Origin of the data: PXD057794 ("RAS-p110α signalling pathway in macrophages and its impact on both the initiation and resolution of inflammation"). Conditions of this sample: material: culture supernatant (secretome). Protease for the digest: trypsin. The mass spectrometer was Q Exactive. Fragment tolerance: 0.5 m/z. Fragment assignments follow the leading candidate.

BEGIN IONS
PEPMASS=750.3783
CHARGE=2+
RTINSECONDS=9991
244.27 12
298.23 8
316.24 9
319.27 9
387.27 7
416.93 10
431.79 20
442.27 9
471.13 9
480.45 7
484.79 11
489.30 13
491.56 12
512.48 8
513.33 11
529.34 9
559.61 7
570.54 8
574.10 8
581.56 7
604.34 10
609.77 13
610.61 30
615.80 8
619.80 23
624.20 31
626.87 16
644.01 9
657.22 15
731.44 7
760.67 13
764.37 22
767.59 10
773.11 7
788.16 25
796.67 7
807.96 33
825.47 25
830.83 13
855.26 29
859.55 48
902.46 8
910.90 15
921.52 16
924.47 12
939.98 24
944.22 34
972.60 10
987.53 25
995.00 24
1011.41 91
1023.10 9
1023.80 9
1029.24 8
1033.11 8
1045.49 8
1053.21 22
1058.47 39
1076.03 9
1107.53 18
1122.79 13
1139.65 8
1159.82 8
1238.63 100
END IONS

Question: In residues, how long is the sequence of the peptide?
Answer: Residues: 14.

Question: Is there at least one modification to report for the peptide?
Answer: No, none.

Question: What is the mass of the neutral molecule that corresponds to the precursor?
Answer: 1498.742 Da, where the mass equals 2 times (m/z − 1.00728).

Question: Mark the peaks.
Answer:
489.30 y5
859.55 y8
987.53 y9
1058.47 y10
442.27 b4
513.33 b5
825.47 b8
1011.41 b9
1139.65 b10
1238.63 b11
624.20 b6-NH3

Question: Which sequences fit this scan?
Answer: TNPEAQALWQVVGS - very high

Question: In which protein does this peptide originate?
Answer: Galectin-3-binding protein (Lgals3bp, Q07797), residues 178 to 191.

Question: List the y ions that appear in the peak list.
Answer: y5, y8, y9 and y10.

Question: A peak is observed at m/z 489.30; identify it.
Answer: The ion y5 accounts for m/z 489.30: the last 5 residues (QVVGS), charge 1+.

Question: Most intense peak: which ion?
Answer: The signal at m/z 1238.63 corresponds to b11, namely the first 11 residues (TNPEAQALWQV), charge 1+.